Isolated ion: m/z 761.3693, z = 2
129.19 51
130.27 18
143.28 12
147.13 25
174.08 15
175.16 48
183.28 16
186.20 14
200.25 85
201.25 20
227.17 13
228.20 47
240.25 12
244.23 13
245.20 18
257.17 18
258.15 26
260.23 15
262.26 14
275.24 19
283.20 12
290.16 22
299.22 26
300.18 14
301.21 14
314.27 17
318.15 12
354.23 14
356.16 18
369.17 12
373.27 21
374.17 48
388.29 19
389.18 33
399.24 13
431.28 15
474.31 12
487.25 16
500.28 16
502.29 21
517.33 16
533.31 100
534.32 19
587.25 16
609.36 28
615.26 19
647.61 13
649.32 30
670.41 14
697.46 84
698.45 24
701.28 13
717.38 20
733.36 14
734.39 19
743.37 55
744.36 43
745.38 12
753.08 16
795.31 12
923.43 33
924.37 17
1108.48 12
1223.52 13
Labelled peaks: 147.13 [y1]; 609.36 [y5]; 795.31 [y7]; 923.43 [y9]; 1108.48 [y11]; 1223.52 [y12]; 228.20 [b2]; 299.22 [b3]; 129.19 [y1-18]; 389.18 [y7-18^2+]; 200.25 [a2]; 924.37 [y9 isotope]
Match: NLADGKGAADGTNW(+3.99)K, 85%
Calculated monoisotopic mass: 1520.7219 Da
Precursor error: +1.4 ppm
Backbone bonds with an ion: 7 of 14
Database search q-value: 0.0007
Protein match: D-galactose/methyl-galactoside binding periplasmic protein MglB (mglB, P0AEE5)
Location: 294-308
Residues the ladder does not order: N1-L2, G5-K6, G7-A8, A9-D10, G11-W14

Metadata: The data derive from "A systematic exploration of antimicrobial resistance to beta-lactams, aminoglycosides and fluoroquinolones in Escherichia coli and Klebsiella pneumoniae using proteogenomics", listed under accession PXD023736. Sample source (organism): Escherichia coli. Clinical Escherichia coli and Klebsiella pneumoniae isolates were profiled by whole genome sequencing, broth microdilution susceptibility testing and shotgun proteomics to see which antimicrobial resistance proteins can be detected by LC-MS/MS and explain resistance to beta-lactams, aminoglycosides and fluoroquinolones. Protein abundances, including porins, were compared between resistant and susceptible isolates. Recorded for this sample: material: cell pellet; medium: Mueller-Hinton II broth; time: overnight culture. Digestion of the proteins employed trypsin. Fragmentation by HCD; spectra measured on Orbitrap Fusion Lumos. Fragment m/z values are accurate only to about 0.5.